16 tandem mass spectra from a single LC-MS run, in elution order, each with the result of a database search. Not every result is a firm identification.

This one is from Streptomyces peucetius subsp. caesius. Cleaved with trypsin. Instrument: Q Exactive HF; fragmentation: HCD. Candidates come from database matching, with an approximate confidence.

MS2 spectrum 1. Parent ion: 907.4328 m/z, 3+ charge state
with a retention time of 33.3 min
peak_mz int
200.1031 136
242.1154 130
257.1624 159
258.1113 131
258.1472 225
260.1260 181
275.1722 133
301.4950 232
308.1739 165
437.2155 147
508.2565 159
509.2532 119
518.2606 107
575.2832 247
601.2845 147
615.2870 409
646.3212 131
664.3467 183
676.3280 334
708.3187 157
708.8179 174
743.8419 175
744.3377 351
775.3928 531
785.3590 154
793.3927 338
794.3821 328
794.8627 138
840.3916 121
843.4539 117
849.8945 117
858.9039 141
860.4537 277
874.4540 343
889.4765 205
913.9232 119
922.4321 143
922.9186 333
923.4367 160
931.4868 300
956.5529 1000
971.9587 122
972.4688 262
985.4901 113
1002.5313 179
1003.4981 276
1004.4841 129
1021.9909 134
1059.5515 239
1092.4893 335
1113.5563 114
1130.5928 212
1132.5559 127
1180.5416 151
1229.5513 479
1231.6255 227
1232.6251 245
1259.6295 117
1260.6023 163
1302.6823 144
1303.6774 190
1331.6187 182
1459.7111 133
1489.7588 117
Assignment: SATYPDRETAHWATQQVVTGNEQK selected as M+3 [80%]; or something unlisted [20%]
Matched peaks: b3-H2O (242.1154), y2-H2O (257.1624), y2-NH3 (258.1472), b3 (260.1260), y2 (275.1722), y4 (518.2606), y5 (575.2832), b11++ (615.2870), y6 (676.3280), b12++ (708.3187), b12++ M+1 (708.8179), b13++ (743.8419), b13++ M+1 (744.3377), y7 (775.3928), b14-H2O++ (785.3590), b15-NH3++ (849.8945), y8 (874.4540), b16-NH3++ (913.9232), b16++ (922.4321), b17++ (971.9587), b17++ M+1 (972.4688), y9-NH3 (985.4901), y9 (1002.5313), b10 (1092.4893), y10-NH3 (1113.5563), y10 (1130.5928), b11 (1229.5513), y11 (1231.6255), y11 M+1 (1232.6251), y12 (1302.6823), y12 M+1 (1303.6774)

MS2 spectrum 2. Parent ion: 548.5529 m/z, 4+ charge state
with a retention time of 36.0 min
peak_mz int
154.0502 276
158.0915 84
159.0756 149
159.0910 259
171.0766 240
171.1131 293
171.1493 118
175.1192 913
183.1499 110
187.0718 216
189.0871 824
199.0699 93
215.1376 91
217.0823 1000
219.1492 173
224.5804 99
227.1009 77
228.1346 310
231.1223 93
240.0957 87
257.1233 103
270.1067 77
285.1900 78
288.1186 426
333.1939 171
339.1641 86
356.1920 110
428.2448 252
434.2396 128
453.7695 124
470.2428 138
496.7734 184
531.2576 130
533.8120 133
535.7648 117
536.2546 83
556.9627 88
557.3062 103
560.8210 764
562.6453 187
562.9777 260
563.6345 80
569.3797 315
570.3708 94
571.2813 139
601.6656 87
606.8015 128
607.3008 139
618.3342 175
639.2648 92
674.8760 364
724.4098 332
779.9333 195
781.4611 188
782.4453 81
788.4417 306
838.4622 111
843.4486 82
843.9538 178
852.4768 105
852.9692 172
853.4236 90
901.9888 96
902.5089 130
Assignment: SEAVVQQVLDKHPIRAQDR selected as M+2 [99%]
Modified residues: none; Cleavages seen: 12 of 18
Matched peaks: y1-NH3 (158.0915), internal AV (171.1131), y1 (175.1192), a2 (189.0871), b2-H2O (199.0699), b2 (217.0823), internal VQ (228.1346), internal QQ (257.1233), b3-H2O (270.1067), b3 (288.1186), internal VQQ (356.1920), y7++ (428.2448), y8++ (496.7734), y9++ (560.8210), y15+++ (601.6656), y10++ (618.3342), y11++ (674.8760), y12++ (724.4098), y13-NH3++ (779.9333), y13++ (788.4417), y7-NH3 (838.4622), y14-NH3++ (843.9538), y14++ (852.4768)

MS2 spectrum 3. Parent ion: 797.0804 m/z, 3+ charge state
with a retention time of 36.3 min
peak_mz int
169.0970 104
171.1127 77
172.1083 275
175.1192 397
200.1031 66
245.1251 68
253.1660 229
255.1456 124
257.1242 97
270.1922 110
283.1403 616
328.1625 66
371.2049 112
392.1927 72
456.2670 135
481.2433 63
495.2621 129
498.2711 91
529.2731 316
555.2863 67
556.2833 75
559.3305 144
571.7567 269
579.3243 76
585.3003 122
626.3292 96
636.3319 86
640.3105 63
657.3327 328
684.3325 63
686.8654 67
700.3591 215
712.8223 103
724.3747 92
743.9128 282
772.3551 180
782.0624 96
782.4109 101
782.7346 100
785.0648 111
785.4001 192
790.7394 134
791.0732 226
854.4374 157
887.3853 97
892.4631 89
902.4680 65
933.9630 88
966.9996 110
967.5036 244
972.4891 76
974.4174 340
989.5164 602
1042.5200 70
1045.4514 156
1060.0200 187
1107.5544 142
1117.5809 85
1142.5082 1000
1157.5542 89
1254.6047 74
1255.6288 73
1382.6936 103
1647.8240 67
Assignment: LRGEERPTGQFQPGQQGLFSR selected as M+1 [99%]
Modified residues: none; Cleavages seen: 9 of 20
Matched peaks: y1 (175.1192), y2-NH3 (245.1251), b2-NH3 (253.1660), b2 (270.1922), internal QPG (283.1403), b6++ (371.2049), y3-NH3 (392.1927), y9++ (495.2621), y5 (579.3243), b5 (585.3003), b11++ (636.3319), b12++ (700.3591), b6-NH3 (724.3747), p-H2O+++ (790.7394), p-NH3+++ (791.0732), y8 (892.4631), y16++ (902.4680), b17++ (933.9630), y9-NH3 (972.4891), y9 (989.5164), y19++ (1060.0200), b20++ (1107.5544), y10 (1117.5809), b12-NH3 (1382.6936), y15 (1647.8240)

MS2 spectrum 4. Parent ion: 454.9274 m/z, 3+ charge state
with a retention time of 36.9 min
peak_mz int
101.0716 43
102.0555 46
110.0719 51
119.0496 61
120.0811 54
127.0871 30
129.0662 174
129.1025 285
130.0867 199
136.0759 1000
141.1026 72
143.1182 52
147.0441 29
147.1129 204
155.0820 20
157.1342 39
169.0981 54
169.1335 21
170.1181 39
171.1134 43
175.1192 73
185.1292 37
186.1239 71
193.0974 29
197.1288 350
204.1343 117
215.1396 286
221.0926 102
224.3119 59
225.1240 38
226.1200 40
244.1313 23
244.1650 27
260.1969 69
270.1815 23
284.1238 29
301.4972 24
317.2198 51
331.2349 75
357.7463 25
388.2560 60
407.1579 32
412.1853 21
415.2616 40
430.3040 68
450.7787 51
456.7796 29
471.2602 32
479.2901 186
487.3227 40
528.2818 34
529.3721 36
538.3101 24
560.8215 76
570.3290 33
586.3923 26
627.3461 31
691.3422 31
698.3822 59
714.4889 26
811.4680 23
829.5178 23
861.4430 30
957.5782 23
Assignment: EIYGADK(cam)VVALK [70%]; or something unlisted [30%]
Matched peaks: internal GA-CO (101.0716), a1 (102.0555), internal GA (129.0662), y1-H2O (129.1025), y1-NH3 (130.0867), imm Y (136.0759), internal VA-CO (143.1182), y1 (147.1129), internal AL-CO (157.1342), internal VA (171.1134), internal AL (185.1292), internal YG-CO (193.0974), a2 (215.1396), internal YG (221.0926), b2-H2O (225.1240), y2 (260.1969), internal VVA (270.1815), y3 (331.2349), y6++ (357.7463), internal YGAD (407.1579), y7++ (415.2616), y4 (430.3040), y8++ (450.7787), internal ADK(cam)V (471.2602), y9++ (479.2901), y5 (529.3721), y10++ (560.8215), y6 (714.4889), y7 (829.5178), y9 (957.5782)

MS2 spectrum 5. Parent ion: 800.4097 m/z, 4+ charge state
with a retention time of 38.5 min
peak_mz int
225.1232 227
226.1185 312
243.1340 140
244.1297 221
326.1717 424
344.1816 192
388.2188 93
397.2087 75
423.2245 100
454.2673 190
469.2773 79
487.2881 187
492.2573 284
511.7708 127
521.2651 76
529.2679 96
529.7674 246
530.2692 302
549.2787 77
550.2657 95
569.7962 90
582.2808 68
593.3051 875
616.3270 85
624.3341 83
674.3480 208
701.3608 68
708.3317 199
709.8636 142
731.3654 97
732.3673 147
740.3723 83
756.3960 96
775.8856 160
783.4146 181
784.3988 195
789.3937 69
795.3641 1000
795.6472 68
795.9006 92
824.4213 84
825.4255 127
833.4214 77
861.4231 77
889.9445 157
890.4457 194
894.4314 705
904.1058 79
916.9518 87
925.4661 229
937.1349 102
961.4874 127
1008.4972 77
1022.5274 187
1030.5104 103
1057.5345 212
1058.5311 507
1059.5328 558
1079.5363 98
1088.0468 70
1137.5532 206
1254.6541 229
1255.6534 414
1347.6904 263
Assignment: TTGKVEVTAHNHGFAVEAPLDKVSDTPYGR selected as M+2 [99%]
Modified residues: none; Cleavages seen: 17 of 29
Matched peaks: internal DK (244.1297), internal PLD (326.1717), b4 (388.2188), internal VEAP (397.2087), internal PLDK (454.2673), b5-H2O (469.2773), b5 (487.2881), y4 (492.2573), y9++ (511.7708), b11++ (569.7962), y5 (593.3051), b6 (616.3270), y12++ (674.3480), y13-NH3++ (701.3608), y6 (708.3317), y13++ (709.8636), b14-H2O++ (731.3654), b14++ (740.3723), b15++ (775.8856), y7 (795.3641), p-NH3++++ (795.6472), p-NH3++++ M+1 (795.9006), b16++ (825.4255), b17++ (889.9445), b17++ M+1 (890.4457), y8 (894.4314), y25+++ (904.1058), b18-NH3++ (916.9518), b18++ (925.4661), y26+++ (937.1349), y18++ (961.4874), y9 (1022.5274), b21-NH3++ (1079.5363), b21++ (1088.0468), y10 (1137.5532), y12 (1347.6904)

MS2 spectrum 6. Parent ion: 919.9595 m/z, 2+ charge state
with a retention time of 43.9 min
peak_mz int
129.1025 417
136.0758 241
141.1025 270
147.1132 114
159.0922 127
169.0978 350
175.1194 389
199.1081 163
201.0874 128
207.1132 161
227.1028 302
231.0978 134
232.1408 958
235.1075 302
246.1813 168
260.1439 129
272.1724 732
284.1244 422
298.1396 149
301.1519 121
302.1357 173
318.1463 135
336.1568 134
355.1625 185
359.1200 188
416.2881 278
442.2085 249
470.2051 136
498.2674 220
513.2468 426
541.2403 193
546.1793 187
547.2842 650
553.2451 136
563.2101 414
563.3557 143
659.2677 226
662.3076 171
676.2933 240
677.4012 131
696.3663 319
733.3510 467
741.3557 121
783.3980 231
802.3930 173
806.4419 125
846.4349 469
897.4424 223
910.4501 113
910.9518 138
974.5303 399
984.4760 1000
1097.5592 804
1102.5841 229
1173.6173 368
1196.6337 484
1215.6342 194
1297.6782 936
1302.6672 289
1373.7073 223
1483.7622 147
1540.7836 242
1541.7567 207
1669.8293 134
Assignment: YATEAEAQKIADSLDGR selected as M+1 [90%]
Modified residues: none; Cleavages seen: 13 of 16
Matched peaks: imm Y (136.0758), y1 (175.1194), a2 (207.1132), y2 (232.1408), b2 (235.1075), internal ATE-H2O (284.1244), internal ATE (302.1357), b3-H2O (318.1463), b3 (336.1568), y5 (547.2842), y6 (662.3076), y7 (733.3510), y15++ (802.3930), y8 (846.4349), p-H2O++ (910.4501), p-NH3++ (910.9518), y9 (974.5303), y10 (1102.5841), y11 (1173.6173), y12 (1302.6672), y13 (1373.7073)
Probably mixed in: APEGWTVISNSPTPEPR (2+, m/z 919.46): b2 (169.0978), y2 (272.1724), b3 (298.1396), b4 (355.1625), y4 (498.2674), b5 (541.2403), y6 (696.3663), b7 (741.3557), y7 (783.3980), y8 (897.4424), y9 (984.4760), y10 (1097.5592), y11 (1196.6337), y12 (1297.6782), y13 (1483.7622), y14 (1540.7836), y15 (1669.8293)

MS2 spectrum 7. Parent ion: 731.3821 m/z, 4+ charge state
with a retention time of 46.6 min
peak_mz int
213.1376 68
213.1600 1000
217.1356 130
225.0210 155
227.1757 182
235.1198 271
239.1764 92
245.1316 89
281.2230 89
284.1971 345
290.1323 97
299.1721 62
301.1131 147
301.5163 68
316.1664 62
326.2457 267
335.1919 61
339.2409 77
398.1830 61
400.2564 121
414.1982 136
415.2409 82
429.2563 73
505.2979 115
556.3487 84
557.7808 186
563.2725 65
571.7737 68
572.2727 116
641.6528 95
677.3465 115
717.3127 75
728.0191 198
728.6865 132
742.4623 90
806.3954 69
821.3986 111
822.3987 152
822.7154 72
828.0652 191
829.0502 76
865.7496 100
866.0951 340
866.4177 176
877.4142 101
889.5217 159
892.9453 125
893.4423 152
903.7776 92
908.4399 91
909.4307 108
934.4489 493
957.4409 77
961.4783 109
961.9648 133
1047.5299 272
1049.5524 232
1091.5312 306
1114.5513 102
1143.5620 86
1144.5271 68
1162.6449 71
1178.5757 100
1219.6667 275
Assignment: VLILGQDPYHGEGQGHGLC(cam)FSVRPGVK selected as M+2 [99%]
Modified residues: carbamidomethylation on C19; Cleavages seen: 13 of 26
Matched peaks: b2 (213.1600), internal ILG (284.1971), internal LGQ (299.1721), internal GQD (301.1131), b3 (326.2457), internal PYH (398.1830), y4 (400.2564), internal LGQD (414.1982), y5 (556.3487), y20+++ (728.0191), y7 (742.4623), y23+++ (828.0652), y24+++ (865.7496), y8 (889.5217), y17++ (892.9453), y17++ M+1 (893.4423), y18++ (961.4783), y9 (1049.5524), y20++ (1091.5312), y10 (1162.6449), y11 (1219.6667)

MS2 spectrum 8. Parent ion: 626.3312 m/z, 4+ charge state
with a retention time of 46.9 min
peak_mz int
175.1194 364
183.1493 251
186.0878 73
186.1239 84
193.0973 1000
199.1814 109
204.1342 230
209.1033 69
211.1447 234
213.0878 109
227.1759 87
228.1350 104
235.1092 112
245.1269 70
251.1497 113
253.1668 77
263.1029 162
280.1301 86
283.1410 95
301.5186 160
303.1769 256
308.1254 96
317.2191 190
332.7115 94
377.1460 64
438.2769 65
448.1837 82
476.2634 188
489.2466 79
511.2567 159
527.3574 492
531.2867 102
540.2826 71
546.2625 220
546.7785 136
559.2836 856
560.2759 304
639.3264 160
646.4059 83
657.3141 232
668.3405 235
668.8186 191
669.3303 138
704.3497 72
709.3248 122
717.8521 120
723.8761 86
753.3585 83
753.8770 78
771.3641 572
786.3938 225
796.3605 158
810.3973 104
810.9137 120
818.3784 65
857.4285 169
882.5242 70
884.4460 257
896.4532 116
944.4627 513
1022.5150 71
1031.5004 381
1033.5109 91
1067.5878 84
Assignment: LRSSDPDIHAAGDVANAFHPLLGK selected as M+1 [99%]
Modified residues: none; Cleavages seen: 11 of 23
Matched peaks: y2-H2O (186.1239), y2 (204.1342), b2-NH3 (253.1668), y3 (317.2191), y6++ (332.7115), b9++ (511.2567), y5 (527.3574), a5 (531.2867), b10++ (546.7785), b5 (559.2836), b14++ (717.8521), b7 (771.3641), b16++ (810.3973), y8 (882.5242), b8 (884.4460), y10 (1067.5878)

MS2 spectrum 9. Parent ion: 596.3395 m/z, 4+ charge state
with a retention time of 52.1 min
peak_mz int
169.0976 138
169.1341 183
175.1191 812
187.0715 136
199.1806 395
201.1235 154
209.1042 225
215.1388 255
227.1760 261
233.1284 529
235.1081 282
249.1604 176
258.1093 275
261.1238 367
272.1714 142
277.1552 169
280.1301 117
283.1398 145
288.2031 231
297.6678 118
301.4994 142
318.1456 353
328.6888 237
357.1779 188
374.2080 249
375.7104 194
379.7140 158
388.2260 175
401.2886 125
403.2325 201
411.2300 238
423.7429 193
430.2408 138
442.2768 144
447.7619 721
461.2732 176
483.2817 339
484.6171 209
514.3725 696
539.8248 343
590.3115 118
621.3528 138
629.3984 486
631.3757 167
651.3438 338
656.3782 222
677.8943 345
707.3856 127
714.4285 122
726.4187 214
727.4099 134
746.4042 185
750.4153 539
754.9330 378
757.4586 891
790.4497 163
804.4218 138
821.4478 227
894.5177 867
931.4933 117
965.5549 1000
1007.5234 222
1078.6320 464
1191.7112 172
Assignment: (cam)-KQKVDFAGPYLLAHQDLLIR [40%]; or K(cam)QKVDFAGPYLLAHQDLLIR [25%]; or KQK(cam)VDFAGPYLLAHQDLLIR [10%]; or something unlisted [25%]
Matched peaks, taking the likeliest candidate: y1 (175.1191), internal LL-CO (199.1806), internal AH (209.1042), internal LL (227.1760), internal PY-CO (233.1284), internal YL-CO (249.1604), internal PY (261.1238), internal YL (277.1552), y2 (288.2031), internal GPY (318.1456), b5++ (328.6888), internal QDL (357.1779), internal PYL (374.2080), y3 (401.2886), b3 (442.2768), y7++ (447.7619), internal YLLA (461.2732), y8++ (483.2817), y12+++ (484.6171), y4 (514.3725), y9++ (539.8248), y5 (629.3984), b5 (656.3782), y11++ (677.8943), y12++ (726.4187), y13++ (754.9330), y6 (757.4586), y14++ (790.4497), y7 (894.5177), b8 (931.4933), y8 (965.5549), y9 (1078.6320), y10 (1191.7112)

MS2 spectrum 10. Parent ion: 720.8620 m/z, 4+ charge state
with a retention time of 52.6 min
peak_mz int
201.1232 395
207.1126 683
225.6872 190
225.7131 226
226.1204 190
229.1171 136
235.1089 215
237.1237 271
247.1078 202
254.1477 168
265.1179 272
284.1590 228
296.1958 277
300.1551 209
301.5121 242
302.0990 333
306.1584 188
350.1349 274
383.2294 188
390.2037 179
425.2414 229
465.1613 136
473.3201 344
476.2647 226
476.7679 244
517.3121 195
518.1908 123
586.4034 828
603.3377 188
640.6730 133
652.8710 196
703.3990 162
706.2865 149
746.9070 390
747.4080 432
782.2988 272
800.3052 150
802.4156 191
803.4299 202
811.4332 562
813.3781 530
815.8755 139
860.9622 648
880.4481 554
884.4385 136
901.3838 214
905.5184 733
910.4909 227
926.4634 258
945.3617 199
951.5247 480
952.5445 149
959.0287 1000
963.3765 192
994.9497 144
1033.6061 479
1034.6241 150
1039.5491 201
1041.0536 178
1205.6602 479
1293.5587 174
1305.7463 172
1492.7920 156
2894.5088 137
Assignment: YADGEYTYPVVESTVGDKGFDIGKLR selected as M+1 [99%]
Modified residues: none; Cleavages seen: 15 of 25
Matched peaks: internal TV (201.1232), a2 (207.1126), internal VE (229.1171), b2 (235.1089), internal YT-CO (237.1237), internal YT-H2O (247.1078), internal YT (265.1179), internal PVV (296.1958), internal DGE (302.0990), b3 (350.1349), internal PVVE (425.2414), internal DGEY (465.1613), y4 (473.3201), y9++ (517.3121), b5-H2O (518.1908), y5 (586.4034), y11++ (603.3377), y12++ (652.8710), y13++ (703.3990), y14++ (746.9070), y14++ M+1 (747.4080), b7-H2O (782.2988), b7 (800.3052), y15-H2O++ (802.4156), y15++ (811.4332), y16++ (860.9622), y8 (905.5184), y17++ (910.4909), b8-H2O (945.3617), y18++ (959.0287), b8 (963.3765), y9 (1033.6061), y11 (1205.6602), y14 (1492.7920)

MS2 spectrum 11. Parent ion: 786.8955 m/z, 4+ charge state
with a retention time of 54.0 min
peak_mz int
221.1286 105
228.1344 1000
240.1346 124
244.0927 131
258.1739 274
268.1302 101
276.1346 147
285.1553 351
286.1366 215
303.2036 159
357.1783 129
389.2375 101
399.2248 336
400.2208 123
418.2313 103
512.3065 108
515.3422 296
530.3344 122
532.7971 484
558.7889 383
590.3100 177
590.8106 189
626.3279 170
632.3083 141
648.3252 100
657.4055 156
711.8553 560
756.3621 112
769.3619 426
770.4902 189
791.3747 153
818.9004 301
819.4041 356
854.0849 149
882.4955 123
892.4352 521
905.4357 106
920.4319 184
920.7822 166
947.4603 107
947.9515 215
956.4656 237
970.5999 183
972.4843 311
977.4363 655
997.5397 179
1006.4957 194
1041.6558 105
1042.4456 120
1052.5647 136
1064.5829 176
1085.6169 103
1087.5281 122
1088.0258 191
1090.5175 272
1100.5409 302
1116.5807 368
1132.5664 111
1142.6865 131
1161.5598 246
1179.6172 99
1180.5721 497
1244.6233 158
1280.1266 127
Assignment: NIGVAEAKGEYVQFVDQDDYLASDALRR selected as M+2 [99%]
Modified residues: none; Cleavages seen: 15 of 27
Matched peaks: b2 (228.1344), internal DQ (244.0927), y4++ (258.1739), b3-NH3 (268.1302), internal QF (276.1346), b3 (285.1553), internal GVAE (357.1783), internal AEAK (400.2208), y4 (515.3422), y9++ (532.7971), y10++ (590.3100), y10++ M+1 (590.8106), y12++ (711.8553), y13++ (769.3619), y14++ (818.9004), y14++ M+1 (819.4041), y15++ (892.4352), y16-H2O++ (947.4603), y16-NH3++ (947.9515), y16++ (956.4656), y26+++ (972.4843), y9 (1064.5829), y18++ (1087.5281), y18++ M+1 (1088.0258), b11 (1132.5664), y10 (1179.6172), y20++ (1180.5721), y21++ (1244.6233), y22++ (1280.1266)

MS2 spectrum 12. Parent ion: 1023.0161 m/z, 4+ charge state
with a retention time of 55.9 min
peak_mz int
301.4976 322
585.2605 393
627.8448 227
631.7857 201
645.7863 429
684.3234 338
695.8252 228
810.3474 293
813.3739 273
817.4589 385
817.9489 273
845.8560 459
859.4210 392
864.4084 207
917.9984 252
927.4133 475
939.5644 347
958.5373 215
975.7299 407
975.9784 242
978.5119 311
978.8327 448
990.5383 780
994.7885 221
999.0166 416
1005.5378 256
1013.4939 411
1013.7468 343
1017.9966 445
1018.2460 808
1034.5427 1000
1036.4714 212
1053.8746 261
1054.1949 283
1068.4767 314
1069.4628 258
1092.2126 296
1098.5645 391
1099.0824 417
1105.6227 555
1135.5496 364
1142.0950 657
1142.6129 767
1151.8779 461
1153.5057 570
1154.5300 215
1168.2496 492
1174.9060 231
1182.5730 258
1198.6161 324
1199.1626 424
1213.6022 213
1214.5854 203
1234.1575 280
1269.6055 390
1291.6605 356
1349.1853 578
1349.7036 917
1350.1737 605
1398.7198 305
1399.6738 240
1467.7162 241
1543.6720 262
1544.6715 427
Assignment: STTGTHVENPEHVDDALSKAYAESGRIDYVINTAGVLR selected as M+3 [90%]
Modified residues: none; Cleavages seen: 17 of 37
Matched peaks: b6 (585.2605), b12++ (645.7863), b7 (684.3234), b15++ (810.3474), b8 (813.3739), y15++ (817.4589), b16++ (845.8560), b9 (927.4133), y27+++ (978.5119), y18++ (999.0166), p-NH3++++ (1017.9966), p-NH3++++ M+1 (1018.2460), y19++ (1034.5427), b20-H2O++ (1036.4714), y29+++ (1053.8746), y20++ (1098.5645), y10 (1105.6227), y21++ (1142.0950), b11 (1153.5057), y33+++ (1213.6022), y23++ (1234.1575), y24++ (1291.6605), y25++ (1349.1853), y26++ (1398.7198)

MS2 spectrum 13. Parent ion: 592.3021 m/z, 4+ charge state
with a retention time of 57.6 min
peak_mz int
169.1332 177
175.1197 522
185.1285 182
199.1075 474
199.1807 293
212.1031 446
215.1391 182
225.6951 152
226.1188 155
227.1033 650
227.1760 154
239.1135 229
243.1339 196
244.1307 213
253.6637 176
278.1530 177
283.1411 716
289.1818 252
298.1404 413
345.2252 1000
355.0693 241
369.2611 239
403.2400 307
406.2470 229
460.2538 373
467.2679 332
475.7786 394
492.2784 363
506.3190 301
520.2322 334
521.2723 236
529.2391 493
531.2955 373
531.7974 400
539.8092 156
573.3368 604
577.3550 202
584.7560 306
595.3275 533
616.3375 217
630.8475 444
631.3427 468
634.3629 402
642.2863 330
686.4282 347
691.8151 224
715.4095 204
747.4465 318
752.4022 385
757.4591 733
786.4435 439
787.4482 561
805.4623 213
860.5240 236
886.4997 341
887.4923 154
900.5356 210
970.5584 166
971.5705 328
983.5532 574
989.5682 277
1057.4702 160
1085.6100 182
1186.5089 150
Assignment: HTSREPFSDEPVPEALLDGLR selected as M+1 [99%]
Modified residues: none; Cleavages seen: 12 of 20
Matched peaks: y1 (175.1197), b2 (239.1135), internal PEA (298.1404), y3 (345.2252), y4 (460.2538), y9++ (492.2784), b9-H2O++ (520.2322), b9++ (529.2391), y5 (573.3368), b10-H2O++ (584.7560), b11++ (642.2863), y6 (686.4282), b12++ (691.8151), y7 (757.4591), y8 (886.4997), y9 (983.5532), b9 (1057.4702), b10 (1186.5089)

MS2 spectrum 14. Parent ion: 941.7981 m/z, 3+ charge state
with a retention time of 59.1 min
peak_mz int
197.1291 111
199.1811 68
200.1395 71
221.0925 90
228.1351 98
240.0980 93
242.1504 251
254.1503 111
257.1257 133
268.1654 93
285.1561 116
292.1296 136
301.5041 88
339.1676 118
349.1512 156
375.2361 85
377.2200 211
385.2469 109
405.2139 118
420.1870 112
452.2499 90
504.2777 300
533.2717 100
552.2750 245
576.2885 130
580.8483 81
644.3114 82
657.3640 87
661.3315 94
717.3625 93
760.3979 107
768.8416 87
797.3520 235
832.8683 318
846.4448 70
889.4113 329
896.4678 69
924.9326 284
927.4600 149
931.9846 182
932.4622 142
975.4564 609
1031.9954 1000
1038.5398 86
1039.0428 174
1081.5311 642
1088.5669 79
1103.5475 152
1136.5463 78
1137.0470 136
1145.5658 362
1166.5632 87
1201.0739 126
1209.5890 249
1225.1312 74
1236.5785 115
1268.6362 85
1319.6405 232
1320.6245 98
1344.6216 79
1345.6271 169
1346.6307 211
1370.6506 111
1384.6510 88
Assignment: ALGYQQVLTALAGGC(cam)TDQEARDETVR selected as M+1 [99%]
Modified residues: carbamidomethylation on C15; Cleavages seen: 15 of 25
Matched peaks: internal QV-CO (200.1395), internal GY (221.0925), internal QV (228.1351), b3 (242.1504), internal QQ (257.1257), internal YQ (292.1296), internal GYQ (349.1512), y3 (375.2361), a4 (377.2200), internal VLTA (385.2469), b4 (405.2139), internal YQQ (420.1870), y4 (504.2777), b5 (533.2717), y9++ (552.2750), b6-NH3 (644.3114), b6 (661.3315), b7 (760.3979), y13++ (768.8416), y14++ (797.3520), y15++ (832.8683), y7 (846.4448), y16++ (889.4113), y17++ (924.9326), y18++ (975.4564), y19++ (1031.9954), y20++ (1081.5311), y9 (1103.5475), y21-H2O++ (1136.5463), y21-NH3++ (1137.0470), y21++ (1145.5658), y22-NH3++ (1201.0739), y22++ (1209.5890)

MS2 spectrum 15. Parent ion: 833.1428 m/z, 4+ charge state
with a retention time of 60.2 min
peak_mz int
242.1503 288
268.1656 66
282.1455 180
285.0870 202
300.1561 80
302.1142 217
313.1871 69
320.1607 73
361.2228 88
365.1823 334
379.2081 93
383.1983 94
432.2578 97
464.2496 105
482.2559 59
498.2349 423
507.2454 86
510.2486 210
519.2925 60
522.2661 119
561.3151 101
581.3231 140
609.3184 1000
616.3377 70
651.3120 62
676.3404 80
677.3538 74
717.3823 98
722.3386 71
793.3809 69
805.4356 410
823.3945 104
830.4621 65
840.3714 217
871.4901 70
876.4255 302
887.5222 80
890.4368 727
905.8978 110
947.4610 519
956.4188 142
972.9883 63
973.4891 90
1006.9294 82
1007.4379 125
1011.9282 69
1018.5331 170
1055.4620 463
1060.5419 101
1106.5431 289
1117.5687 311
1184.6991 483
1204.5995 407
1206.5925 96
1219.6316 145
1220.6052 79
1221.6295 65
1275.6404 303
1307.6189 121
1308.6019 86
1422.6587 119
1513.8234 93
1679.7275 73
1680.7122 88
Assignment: AHGLMVPVWDLPTTMGAEDC(cam)EKPAAEFAER selected as M+1 [99%]
Modified residues: carbamidomethylation on C20; Cleavages seen: 19 of 29
Matched peaks: internal PTT-H2O (282.1455), internal PTT (300.1561), internal WD (302.1142), b4 (379.2081), y10+++ (383.1983), a5 (482.2559), internal PVWD (498.2349), b5 (510.2486), y4 (522.2661), a6 (581.3231), b6 (609.3184), y5 (651.3120), y6 (722.3386), y7 (793.3809), b8 (805.4356), y15++ (840.3714), y8 (890.4368), y16++ (905.8978), y17++ (956.4188), b9-H2O (973.4891), y18++ (1006.9294), y18++ M+1 (1007.4379), y9 (1018.5331), y19++ (1055.4620), b10 (1106.5431), b11 (1219.6316), y11 (1307.6189), y12 (1422.6587), y15 (1679.7275)

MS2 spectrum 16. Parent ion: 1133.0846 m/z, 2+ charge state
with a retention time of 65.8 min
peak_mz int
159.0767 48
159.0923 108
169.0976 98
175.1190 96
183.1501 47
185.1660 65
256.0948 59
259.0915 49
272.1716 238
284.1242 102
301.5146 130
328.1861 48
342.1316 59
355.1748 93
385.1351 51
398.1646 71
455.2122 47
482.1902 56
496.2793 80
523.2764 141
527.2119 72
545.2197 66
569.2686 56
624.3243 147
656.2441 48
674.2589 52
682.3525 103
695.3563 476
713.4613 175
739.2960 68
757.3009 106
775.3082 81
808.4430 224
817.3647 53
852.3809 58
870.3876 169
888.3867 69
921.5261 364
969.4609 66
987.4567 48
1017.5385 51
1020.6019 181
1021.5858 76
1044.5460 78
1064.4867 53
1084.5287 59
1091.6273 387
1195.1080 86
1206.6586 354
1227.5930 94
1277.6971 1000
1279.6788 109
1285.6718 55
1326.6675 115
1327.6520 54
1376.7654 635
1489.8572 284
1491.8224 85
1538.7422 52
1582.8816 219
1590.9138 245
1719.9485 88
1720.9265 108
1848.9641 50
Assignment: AADGTEETLVADAVLIATGGHPR selected as M+1 [98%]
Modified residues: none; Cleavages seen: 16 of 22
Matched peaks: internal GT (159.0767), y1 (175.1190), internal EE (259.0915), y2 (272.1716), b5-H2O (398.1646), y5 (523.2764), b6-H2O (527.2119), b6 (545.2197), y6 (624.3243), b7-H2O (656.2441), b7 (674.2589), y7 (695.3563), b8-H2O (757.3009), b8 (775.3082), y8 (808.4430), b9-H2O (870.3876), b9 (888.3867), y9 (921.5261), b10-H2O (969.4609), b10 (987.4567), y10 (1020.6019), y11 (1091.6273), y12 (1206.6586), y13 (1277.6971), y14 (1376.7654), y15 (1489.8572), y16 (1590.9138), y17 (1719.9485), y18 (1848.9641)